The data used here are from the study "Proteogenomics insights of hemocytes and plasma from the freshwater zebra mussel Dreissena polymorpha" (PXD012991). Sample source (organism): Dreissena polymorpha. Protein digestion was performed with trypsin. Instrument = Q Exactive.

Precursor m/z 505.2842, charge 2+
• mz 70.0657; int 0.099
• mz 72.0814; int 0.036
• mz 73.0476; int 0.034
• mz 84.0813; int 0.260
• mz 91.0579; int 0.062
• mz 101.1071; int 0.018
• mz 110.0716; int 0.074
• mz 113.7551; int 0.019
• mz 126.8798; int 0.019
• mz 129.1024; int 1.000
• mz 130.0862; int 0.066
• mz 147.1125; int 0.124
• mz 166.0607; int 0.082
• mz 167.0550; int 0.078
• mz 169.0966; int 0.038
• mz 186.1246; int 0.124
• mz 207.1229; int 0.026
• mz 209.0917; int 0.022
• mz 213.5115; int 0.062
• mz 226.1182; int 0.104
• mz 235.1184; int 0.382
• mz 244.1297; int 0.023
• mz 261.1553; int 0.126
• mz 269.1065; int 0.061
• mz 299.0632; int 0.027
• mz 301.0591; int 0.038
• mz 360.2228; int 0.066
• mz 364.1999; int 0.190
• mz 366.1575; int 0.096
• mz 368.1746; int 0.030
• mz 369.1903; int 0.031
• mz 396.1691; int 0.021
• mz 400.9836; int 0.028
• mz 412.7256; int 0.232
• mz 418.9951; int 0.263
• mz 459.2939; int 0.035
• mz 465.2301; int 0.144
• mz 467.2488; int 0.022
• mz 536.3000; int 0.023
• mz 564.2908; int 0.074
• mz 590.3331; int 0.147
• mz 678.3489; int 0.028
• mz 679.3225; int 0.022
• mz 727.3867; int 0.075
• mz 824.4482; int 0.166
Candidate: GKPHMVVNK, probability 99%
Modifications: none
Chemical formula: C44H76N14O11S
Error: -0.0 ppm
Share of listed intensity explained: 67%
Bonds covered: 7 of 8
Observed mass: 1008.554 Da
Residues whose order the peaks leave open: G1-K2
Fragment matches: {"70.0657": "imm P", "72.0814": "imm V", "84.0813": "imm K-NH3", "101.1071": "imm K", "110.0716": "imm H", "129.1024": "y1-H2O", "130.0862": "y1-NH3", "147.1125": "y1", "169.0966": "b2-NH3", "186.1246": "b2", "244.1297": "y2-NH3", "261.1553": "y2", "360.2228": "y3", "364.1999": "y6²⁺", "366.1575": "int(PHM)", "368.1746": "int(HMV)", "412.7256": "y7²⁺", "459.2939": "y4", "465.2301": "int(PHMV)", "590.3331": "y5", "727.3867": "y6", "824.4482": "y7"}